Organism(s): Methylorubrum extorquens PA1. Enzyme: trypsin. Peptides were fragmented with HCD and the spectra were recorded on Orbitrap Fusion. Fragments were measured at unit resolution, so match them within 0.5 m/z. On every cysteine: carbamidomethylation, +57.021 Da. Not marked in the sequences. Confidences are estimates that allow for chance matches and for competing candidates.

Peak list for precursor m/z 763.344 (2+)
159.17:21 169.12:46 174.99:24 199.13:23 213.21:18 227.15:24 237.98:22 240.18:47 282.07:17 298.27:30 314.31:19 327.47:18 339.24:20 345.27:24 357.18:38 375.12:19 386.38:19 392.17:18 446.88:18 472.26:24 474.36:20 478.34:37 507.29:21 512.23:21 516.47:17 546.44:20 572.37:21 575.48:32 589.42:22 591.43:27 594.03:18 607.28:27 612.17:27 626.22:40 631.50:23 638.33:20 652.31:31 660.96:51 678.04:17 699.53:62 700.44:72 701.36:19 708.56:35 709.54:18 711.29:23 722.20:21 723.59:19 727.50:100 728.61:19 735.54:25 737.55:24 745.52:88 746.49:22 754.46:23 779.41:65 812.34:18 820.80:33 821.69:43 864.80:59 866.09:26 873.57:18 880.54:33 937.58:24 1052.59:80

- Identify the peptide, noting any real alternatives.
  VSASEDGTATETMAR, secure

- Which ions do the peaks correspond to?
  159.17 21 a2
169.12 46 b2-H2O
174.99 24 unassigned
199.13 23 unassigned
213.21 18 unassigned
227.15 24 unassigned
237.98 22 unassigned
240.18 47 b3-H2O
282.07 17 unassigned
298.27 30 unassigned
314.31 19 unassigned
327.47 18 unassigned
339.24 20 unassigned
345.27 24 b4
357.18 38 unassigned
375.12 19 unassigned
386.38 19 unassigned
392.17 18 unassigned
446.88 18 unassigned
472.26 24 unassigned
474.36 20 b5
478.34 37 y4
507.29 21 unassigned
512.23 21 unassigned
516.47 17 unassigned
546.44 20 unassigned
572.37 21 unassigned
575.48 32 unassigned
589.42 22 b6 or y5-H2O
591.43 27 y11(2+)
594.03 18 unassigned
607.28 27 y5
612.17 27 unassigned
626.22 40 unassigned
631.50 23 unassigned
638.33 20 unassigned
652.31 31 unassigned
660.96 51 unassigned
678.04 17 unassigned
699.53 62 unassigned
700.44 72 unassigned
701.36 19 unassigned
708.56 35 y6
709.54 18 y6 iso1
711.29 23 unassigned
722.20 21 unassigned
723.59 19 unassigned
727.50 100 unassigned
728.61 19 unassigned
735.54 25 unassigned
737.55 24 unassigned
745.52 88 unassigned
746.49 22 unassigned
754.46 23 precursor-H2O(2+)
779.41 65 y7
812.34 18 unassigned
820.80 33 unassigned
821.69 43 unassigned
864.80 59 unassigned
866.09 26 unassigned
873.57 18 unassigned
880.54 33 y8
937.58 24 y9
1052.59 80 y10

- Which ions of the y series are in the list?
  y4, y5, y6, y7, y8, y9, y10 and y11.

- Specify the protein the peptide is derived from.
  NADH:flavin oxidoreductase (KEC54_06310, A0AAX3WKS4), residues 31 to 45; the same sequence is also encoded elsewhere (other genes: 2).

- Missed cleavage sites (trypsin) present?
  No missed cleavages.